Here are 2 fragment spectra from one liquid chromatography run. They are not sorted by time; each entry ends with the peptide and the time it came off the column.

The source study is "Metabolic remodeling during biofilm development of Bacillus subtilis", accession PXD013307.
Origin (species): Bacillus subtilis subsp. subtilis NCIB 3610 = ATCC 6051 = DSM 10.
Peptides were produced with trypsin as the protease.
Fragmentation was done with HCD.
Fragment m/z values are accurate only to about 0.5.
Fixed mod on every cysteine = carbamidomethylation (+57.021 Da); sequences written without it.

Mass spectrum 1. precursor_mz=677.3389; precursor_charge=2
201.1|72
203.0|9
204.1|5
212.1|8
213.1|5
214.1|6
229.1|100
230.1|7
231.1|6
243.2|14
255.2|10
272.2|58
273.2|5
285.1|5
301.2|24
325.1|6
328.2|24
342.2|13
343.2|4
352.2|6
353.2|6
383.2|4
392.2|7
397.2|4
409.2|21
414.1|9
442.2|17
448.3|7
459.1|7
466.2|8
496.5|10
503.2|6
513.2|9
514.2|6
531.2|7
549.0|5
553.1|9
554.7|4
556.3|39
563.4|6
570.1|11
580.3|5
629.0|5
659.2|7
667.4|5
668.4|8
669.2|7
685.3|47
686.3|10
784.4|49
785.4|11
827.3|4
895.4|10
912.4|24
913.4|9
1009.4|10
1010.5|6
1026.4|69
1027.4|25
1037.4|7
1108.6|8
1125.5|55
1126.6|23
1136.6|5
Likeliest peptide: PMVNQVEFHPR, confident
Assignments:
272.2,y_2
409.2,y_3
556.3,y_4
685.3,y_5
784.4,y_6
912.4,y_7
1026.4,y_8
1125.5,y_9
563.4,y_9²⁺
229.1,b_2
328.2,b_3
442.2,b_4
255.2,y_2-NH3
392.2,y_3-NH3
667.4,y_5-H2O
895.4,y_7-NH3
1009.4,y_8-NH3
553.1,b_5-NH3
201.1,a_2
414.1,a_4
686.3,y_5 iso1
785.4,y_6 iso1
913.4,y_7 iso1
1010.5,y_8-NH3 iso1
1027.4,y_8 iso1
1126.6,y_9 iso1
RT: 29.4 min

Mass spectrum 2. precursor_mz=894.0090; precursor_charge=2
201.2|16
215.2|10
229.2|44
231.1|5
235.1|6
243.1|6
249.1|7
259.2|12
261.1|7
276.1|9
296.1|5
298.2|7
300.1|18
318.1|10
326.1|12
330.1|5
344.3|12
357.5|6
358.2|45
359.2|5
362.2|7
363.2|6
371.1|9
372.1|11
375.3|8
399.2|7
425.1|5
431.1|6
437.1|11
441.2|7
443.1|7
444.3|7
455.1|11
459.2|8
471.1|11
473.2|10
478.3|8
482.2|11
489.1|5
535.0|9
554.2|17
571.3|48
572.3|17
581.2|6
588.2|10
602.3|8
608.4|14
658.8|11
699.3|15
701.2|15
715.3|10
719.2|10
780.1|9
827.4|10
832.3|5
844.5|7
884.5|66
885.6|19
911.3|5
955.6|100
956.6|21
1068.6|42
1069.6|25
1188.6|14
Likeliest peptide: VEELTFIAGQKPVVTR, confident
Assignments:
276.1,y_2
375.3,y_3
571.3,y_5
827.4,y_7
884.5,y_8
955.6,y_9
478.3,y_9²⁺
1068.6,y_10
535.0,y_10²⁺
608.4,y_11²⁺
715.3,y_13²⁺
780.1,y_14²⁺
844.5,y_15²⁺
229.2,b_2
358.2,b_3
471.1,b_4
572.3,b_5
719.2,b_6
832.3,b_7
259.2,y_2-NH3
554.2,b_5-H2O
701.2,b_6-H2O
201.2,a_2
330.1,a_3
1188.6,a_11
359.2,b_3 iso1
885.6,y_8 iso1
956.6,y_9 iso1
1069.6,y_10 iso1
RT: 52.4 min